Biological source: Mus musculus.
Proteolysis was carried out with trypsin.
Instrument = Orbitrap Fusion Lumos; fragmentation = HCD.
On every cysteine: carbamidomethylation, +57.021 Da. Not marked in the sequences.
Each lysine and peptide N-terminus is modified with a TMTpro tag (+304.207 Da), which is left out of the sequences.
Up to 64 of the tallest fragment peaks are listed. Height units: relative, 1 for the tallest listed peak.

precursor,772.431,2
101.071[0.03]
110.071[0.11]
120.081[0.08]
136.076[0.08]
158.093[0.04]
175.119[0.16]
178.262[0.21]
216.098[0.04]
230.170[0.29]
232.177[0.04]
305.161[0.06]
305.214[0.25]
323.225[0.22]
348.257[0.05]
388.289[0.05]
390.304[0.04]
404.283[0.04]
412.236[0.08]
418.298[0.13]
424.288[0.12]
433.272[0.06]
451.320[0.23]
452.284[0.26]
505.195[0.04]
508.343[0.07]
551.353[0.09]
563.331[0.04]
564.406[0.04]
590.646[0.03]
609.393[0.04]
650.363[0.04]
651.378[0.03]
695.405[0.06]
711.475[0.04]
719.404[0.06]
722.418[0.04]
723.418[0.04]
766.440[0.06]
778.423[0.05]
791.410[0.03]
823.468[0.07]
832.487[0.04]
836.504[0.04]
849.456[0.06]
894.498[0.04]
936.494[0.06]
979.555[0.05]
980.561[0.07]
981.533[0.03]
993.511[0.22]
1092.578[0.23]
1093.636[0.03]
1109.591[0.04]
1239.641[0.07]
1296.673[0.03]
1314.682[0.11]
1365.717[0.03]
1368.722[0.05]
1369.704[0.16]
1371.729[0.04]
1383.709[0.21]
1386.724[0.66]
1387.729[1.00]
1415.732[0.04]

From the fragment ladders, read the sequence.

The precursor's neutral mass is 1542.847 Da, given m/z 772.431 and charge 2+.

The y ladder begins at 19.018 (water plus a proton) and is read from the C-terminus:
y1 175.119: +156.101 = R
y? 563.331: +388.212 = a stretch that the mass alone does not identify
y? 650.363: +87.032 = S
y? 778.423: +128.060 = a gap, perhaps Q, or A + G
y? 849.456: +71.033 = A
y? 936.494: +87.038 = S
y? 993.511: +57.017 = G
y? 1092.578: +99.067 = V
Gap from the last y ion to MH+: 451.28 = F with the terminal +304.21

The b-ion series, read from the N-terminus, with a start of 1.007 (one proton):
b1 452.284: +451.277 = F with the terminal +304.21
b2 551.353: +99.069 = V
b4 695.405: +144.052 = a gap, perhaps G + S
b5 766.440: +71.035 = A
b6 823.468: +57.028 = G
b7 894.498: +71.030 = A
b8 981.533: +87.035 = S
b9 1109.591: +128.058 = Q
Final b -> MH+ less water: 416.25 = a stretch that the mass alone does not identify

b 1109.591 plus y 175.119 differs from the neutral mass plus two protons by 260.15 = a gap, perhaps F + L/I

Partial sequence: FVGSAGASQ[260.15]R.

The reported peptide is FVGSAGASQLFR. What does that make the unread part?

260.15: LF, 260.152 by calculation
Calculated mass 1542.848 Da; observed 1542.847 Da.

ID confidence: 99%
Assignments:
ion	m/z
Imm-Q	101.071
Imm-F	120.081
y1-NH3	158.093
y1	175.119
int(GSA)	216.098
y2-NH3	305.161
whole tag	305.214
a1	424.288
b1	452.284
b2	551.353
y4	563.331
y5	650.363
b4	695.405
b5	766.440
y7	778.423
b6	823.468
y8	849.456
b7	894.498
y9	936.494
b8	981.533
y10	993.511
y11	1092.578
b9	1109.591